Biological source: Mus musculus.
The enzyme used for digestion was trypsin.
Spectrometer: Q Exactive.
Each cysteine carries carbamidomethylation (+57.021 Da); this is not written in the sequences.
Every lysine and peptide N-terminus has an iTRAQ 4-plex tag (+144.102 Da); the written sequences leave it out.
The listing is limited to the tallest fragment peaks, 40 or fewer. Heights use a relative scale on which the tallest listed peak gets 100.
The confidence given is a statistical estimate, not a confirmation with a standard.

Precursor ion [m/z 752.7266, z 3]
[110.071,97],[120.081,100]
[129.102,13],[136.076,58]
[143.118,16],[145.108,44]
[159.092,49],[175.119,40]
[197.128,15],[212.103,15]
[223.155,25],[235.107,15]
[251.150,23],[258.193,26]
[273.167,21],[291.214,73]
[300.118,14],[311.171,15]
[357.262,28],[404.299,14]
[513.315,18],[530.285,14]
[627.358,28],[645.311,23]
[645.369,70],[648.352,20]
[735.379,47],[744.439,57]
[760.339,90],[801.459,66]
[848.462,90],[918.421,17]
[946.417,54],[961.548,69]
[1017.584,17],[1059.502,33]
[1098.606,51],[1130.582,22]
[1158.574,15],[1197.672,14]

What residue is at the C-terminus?
R = arginine.

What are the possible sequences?
QWADDWLVHLISPNVYR [99%]

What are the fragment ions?
110.071: imm H, 136.076: imm Y, 145.108: cleaved tag, 159.092: imm W, 175.119: y1+, 212.103: internal PN, 223.155: internal HL-CO, 251.150: internal HL, 273.167: b1+, 311.171: internal PNV, 530.285: b3+, 645.311: b4+, 648.352: y5+, 735.379: y6+, 760.339: b5+, 848.462: y7+, 918.421: a6+, 946.417: b6+, 961.548: y8+, 1059.502: b7+, 1098.606: y9+, 1130.582: a8+, 1158.574: b8+, 1197.672: y10+

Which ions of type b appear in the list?
b1, b3, b4, b5, b6, b7 and b8.

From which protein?
Prostaglandin E synthase 2 (Ptges2, Q8BWM0), residues 235 to 251.

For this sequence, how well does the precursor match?
Using the theoretical m/z of 752.7276, one obtains an error of -1.3 ppm.

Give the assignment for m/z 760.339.
m/z 760.339 corresponds to b5+, i.e. the first 5 residues (QWADD), charge 1+.